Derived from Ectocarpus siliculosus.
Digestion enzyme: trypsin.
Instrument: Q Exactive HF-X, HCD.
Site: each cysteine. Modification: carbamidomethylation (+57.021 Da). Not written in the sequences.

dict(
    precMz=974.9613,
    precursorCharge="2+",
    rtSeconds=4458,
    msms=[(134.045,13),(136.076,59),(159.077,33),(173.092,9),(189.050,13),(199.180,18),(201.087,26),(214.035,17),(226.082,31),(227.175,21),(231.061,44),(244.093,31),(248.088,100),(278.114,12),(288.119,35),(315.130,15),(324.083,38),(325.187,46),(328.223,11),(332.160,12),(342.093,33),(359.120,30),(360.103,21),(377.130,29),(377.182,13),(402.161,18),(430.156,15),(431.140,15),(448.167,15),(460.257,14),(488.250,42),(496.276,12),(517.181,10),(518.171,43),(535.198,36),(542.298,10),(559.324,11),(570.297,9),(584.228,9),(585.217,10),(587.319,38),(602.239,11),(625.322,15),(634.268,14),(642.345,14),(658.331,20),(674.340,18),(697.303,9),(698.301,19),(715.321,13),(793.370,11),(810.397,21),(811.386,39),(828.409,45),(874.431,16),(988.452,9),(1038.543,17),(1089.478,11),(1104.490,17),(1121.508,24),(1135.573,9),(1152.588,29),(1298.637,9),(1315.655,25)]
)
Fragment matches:
134.045	y1
248.088	y2
377.130	y3
448.167	y4
535.198	y5
634.268	y6
1121.508	y10
227.175	b2
328.223	b3
642.345	b6
828.409	b8
1038.543	b10
1152.588	b11
1315.655	b12
231.061	y2-NH3
359.120	y3-H2O
360.103	y3-NH3
430.156	y4-H2O
431.140	y4-NH3
518.171	y5-NH3
1104.490	y10-NH3
496.276	b5-NH3
625.322	b6-NH3
810.397	b8-H2O
811.386	b8-NH3
1298.637	b12-NH3
199.180	a2
159.077	int(SA)
173.092	int(TA)
201.087	int(AE)
226.082	int(NE-H2O)
244.093	int(NE)
278.114	int(NY)
288.119	int(SAE)
315.130	int(ANE)
325.187	int(PLN)
377.182	int(NYV)
402.161	int(SAEN)
488.250	int(PLNY)
587.319	int(PLNYV)
136.076	imm Y
Top candidate: ILTANEGEPLNYVSAEND
Estimated confidence: 0.99
Mods: none
Formula: C83H129N21O33
Theoretical neutral mass: 1947.9062 Da
Mass error: +1.0 ppm
Share of listed intensity explained: 77%
Backbone bonds with an ion: 12 of 17
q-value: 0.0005
Taxon: Ectocarpus siliculosus
Measured neutral mass: 1947.908 Da
Peptide ends: one end was not made by the enzyme